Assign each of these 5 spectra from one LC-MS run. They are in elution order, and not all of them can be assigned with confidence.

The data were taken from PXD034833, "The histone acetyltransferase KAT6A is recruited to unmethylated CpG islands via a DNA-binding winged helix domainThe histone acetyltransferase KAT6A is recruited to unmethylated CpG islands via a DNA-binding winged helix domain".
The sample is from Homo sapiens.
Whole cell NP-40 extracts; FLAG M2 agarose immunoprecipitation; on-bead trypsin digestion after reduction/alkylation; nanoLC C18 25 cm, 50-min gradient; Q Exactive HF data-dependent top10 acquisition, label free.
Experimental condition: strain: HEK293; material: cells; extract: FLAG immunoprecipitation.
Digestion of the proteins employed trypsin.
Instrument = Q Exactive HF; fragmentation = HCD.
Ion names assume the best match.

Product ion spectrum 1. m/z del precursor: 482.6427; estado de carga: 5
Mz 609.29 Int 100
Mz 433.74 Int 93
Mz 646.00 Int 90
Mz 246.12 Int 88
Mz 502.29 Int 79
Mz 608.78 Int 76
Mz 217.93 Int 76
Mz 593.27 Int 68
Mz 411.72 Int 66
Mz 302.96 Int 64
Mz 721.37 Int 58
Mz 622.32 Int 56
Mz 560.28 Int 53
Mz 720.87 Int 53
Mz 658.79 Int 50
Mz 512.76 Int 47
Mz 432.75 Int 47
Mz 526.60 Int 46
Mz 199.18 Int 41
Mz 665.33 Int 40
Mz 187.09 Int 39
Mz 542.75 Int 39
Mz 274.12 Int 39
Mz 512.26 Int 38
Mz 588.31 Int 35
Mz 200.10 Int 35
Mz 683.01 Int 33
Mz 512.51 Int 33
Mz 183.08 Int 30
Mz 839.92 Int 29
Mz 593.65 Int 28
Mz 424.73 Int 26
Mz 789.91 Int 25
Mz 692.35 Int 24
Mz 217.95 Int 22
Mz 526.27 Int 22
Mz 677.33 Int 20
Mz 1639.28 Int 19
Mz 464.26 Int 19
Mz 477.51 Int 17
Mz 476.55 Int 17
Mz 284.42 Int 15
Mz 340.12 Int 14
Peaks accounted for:
* 246.12 = a2
* 274.12 = b2
* 502.29 = y10²⁺
* 526.60 = y16³⁺
* 560.28 = y17³⁺
* 588.31 = y12²⁺
* 608.78 = b12-NH3²⁺
* 609.29 = b12-NH3²⁺ iso1
* 622.32 = y19³⁺
* 646.00 = y20³⁺
* 692.35 = y14²⁺
* 720.87 = y15²⁺
* 721.37 = y15²⁺ iso1
* 839.92 = y17²⁺
Ranked matches: {"SWAQASVTHGAHGDGGRASSLLSR picked at isotope +1": "90%"}

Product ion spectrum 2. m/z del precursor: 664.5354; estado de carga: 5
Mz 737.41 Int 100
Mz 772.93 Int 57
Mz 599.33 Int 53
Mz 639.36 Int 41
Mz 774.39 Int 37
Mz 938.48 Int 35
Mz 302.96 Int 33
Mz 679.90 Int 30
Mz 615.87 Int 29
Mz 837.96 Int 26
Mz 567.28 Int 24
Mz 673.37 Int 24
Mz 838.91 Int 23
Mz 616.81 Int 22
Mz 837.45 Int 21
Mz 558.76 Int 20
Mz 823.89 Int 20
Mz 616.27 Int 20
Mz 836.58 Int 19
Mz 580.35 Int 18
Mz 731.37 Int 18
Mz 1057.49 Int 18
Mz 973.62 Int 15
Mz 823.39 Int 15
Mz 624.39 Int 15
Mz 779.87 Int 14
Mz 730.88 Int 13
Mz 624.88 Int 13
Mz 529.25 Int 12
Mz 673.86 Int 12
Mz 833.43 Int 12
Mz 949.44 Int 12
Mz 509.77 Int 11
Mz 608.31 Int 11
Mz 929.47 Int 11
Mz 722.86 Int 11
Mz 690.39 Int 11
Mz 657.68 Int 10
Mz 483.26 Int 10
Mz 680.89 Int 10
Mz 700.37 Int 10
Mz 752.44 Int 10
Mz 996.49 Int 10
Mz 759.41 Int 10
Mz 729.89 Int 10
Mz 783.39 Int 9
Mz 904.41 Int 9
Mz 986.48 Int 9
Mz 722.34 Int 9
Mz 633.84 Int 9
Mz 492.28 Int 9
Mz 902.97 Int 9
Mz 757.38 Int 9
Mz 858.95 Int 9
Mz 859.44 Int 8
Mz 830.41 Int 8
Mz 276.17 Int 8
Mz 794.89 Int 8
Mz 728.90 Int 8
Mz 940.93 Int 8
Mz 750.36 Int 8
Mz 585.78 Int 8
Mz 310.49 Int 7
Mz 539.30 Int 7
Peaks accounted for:
* 509.77 = y9-H3PO4²⁺
* 558.76 = y9²⁺
* 567.28 = y10-H3PO4²⁺
* 580.35 = b11²⁺
* 599.33 = y5
* 615.87 = b12²⁺
* 616.27 = y10²⁺
* 673.37 = y12-H3PO4²⁺
* 679.90 = b13²⁺
* 722.34 = y12²⁺
* 728.90 = b14-NH3²⁺
* 730.88 = y13-H3PO4²⁺
* 731.37 = y13-H3PO4²⁺ iso1
* 737.41 = b14²⁺
* 772.93 = b15²⁺
* 774.39 = y14-H3PO4²⁺
* 779.87 = y13²⁺
* 823.39 = y14²⁺
* 823.89 = y14²⁺ iso1
* 836.58 = b8
* 837.45 = b16²⁺
* 837.96 = b16²⁺ iso1
* 838.91 = y15-H3PO4²⁺
* 929.47 = b18-H2O²⁺
* 938.48 = b18²⁺
* 973.62 = b9
Ranked matches: {"LRLGIAVIHGEAQDAESDLVDGRHS(+79.97)PPMVR": "55%", "anything else": "45%"}

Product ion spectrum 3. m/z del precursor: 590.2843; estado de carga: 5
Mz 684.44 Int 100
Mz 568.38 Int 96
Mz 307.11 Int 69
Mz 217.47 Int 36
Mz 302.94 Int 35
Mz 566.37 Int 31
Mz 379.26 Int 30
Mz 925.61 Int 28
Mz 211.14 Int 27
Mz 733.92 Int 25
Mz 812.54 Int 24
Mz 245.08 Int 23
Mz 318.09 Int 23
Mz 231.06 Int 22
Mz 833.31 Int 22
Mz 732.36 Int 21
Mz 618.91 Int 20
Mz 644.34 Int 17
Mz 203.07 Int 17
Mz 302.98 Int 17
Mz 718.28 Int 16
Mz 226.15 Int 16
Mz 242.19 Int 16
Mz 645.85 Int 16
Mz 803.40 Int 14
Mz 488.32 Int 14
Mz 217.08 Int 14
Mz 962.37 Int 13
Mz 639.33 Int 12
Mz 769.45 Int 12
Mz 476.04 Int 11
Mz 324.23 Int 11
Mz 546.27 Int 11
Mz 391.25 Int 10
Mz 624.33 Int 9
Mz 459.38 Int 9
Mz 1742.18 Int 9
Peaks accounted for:
* 203.07 = internal-SD
* 211.14 = internal-PI
* 217.08 = internal-ES
* 226.15 = internal-KP
* 231.06 = internal-DD
* 242.19 = internal-LK
* 245.08 = internal-DE
* 318.09 = internal-SDD
* 324.23 = internal-PIL
* 379.26 = y10³⁺
* 488.32 = y4
* 568.38 = y10²⁺
* 618.91 = y11²⁺
* 684.44 = y6
* 718.28 = b6
* 733.92 = y13²⁺
* 769.45 = y14²⁺
* 812.54 = y7
* 833.31 = b7
* 925.61 = y8
* 962.37 = b8
Ranked matches: {"SKDEEEDEESDDADDTPILKPVSLLR picked at isotope +2": "90%"}

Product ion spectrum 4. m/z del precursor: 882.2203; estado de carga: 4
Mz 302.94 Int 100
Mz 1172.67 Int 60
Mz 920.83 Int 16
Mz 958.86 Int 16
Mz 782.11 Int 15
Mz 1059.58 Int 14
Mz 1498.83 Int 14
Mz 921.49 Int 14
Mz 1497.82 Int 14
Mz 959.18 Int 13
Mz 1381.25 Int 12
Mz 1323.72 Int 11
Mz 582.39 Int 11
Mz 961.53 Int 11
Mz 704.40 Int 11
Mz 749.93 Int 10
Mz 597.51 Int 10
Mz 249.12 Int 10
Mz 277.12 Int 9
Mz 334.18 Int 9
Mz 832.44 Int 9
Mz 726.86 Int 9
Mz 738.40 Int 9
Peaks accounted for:
* 334.18 = b3
* 782.11 = y20³⁺
* 832.44 = y6
* 920.83 = y24³⁺
* 1059.58 = y8
* 1172.67 = y9
* 1497.82 = y12
* 1498.83 = y12 iso1
Ranked matches: {"SVFETSLDSDVPLQAATHKPEVIVKETWLQR picked at isotope +2": "60%", "anything else": "40%"}

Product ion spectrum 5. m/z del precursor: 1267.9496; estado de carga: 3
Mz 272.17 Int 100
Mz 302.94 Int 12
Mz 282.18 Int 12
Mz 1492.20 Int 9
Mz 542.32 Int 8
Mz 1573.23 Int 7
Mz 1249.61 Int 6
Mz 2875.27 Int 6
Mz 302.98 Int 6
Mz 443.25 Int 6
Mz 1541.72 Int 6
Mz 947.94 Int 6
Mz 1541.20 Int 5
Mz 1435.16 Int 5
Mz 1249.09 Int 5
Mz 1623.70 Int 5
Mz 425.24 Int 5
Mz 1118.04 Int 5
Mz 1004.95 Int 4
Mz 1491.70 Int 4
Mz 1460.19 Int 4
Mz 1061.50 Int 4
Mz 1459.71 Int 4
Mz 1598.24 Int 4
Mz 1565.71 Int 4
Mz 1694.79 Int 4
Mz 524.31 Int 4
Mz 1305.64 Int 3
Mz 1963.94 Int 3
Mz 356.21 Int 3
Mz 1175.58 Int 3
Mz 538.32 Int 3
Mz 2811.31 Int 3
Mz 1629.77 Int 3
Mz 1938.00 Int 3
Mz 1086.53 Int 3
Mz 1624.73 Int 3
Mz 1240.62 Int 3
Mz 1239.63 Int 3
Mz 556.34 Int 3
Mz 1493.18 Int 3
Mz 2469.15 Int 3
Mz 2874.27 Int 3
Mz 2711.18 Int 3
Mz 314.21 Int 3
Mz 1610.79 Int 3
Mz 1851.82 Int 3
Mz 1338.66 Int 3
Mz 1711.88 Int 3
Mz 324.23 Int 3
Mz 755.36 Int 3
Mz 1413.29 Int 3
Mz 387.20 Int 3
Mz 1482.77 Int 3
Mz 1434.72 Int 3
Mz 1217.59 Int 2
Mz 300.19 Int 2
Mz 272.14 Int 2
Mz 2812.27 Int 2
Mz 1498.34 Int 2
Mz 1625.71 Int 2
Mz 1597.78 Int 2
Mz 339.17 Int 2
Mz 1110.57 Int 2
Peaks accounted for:
* 272.17 = y2
* 282.18 = b3-H2O
* 300.19 = b3
* 314.21 = internal-SLL
* 387.20 = y3
* 443.25 = internal-SLLE
* 524.31 = b5-H2O
* 542.32 = b5
* 947.94 = y16²⁺
* 1004.95 = y17²⁺
* 1061.50 = y18²⁺
* 1118.04 = y19²⁺
* 1175.58 = y9-H2O
* 1249.09 = y21²⁺
* 1305.64 = y22²⁺
* 1491.70 = y25²⁺
* 1492.20 = y25²⁺ iso1
* 1573.23 = y26²⁺
* 1629.77 = y27²⁺
Ranked matches: {"VSLLEIYNEELFDLLNPSSDVSERLQM(+15.99)FDDPR picked at isotope +2": "80%", "VSLLEIYN(+0.98)EELFDLLNPSSDVSERLQM(+15.99)FDDPR picked at isotope +1": "5%", "anything else": "15%"}
Deamidation and a 13C precursor both add about 1 Da.